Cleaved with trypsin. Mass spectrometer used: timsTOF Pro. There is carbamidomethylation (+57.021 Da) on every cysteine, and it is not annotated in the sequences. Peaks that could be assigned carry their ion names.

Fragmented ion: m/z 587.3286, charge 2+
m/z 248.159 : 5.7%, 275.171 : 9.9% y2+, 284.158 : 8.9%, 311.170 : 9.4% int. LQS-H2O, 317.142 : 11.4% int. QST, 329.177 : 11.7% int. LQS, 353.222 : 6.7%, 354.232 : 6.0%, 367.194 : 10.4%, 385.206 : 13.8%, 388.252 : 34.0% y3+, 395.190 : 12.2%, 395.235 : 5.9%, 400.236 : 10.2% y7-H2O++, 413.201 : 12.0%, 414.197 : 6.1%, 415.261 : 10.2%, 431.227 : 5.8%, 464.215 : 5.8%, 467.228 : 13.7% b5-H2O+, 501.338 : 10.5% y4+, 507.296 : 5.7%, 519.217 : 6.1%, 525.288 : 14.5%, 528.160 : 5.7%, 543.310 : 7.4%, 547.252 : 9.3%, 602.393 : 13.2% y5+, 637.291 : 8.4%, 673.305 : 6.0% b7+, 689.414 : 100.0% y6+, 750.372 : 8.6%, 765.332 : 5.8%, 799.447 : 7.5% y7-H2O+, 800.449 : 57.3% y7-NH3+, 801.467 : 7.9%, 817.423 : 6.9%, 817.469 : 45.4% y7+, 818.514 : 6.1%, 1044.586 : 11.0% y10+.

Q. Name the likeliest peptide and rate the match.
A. {"EGGLQSTILQK": "99%"}

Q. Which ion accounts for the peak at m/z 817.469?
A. m/z 817.469 is assigned as y7+, that is, the last 7 residues (QSTILQK), charge 1+.

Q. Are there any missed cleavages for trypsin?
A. No, none.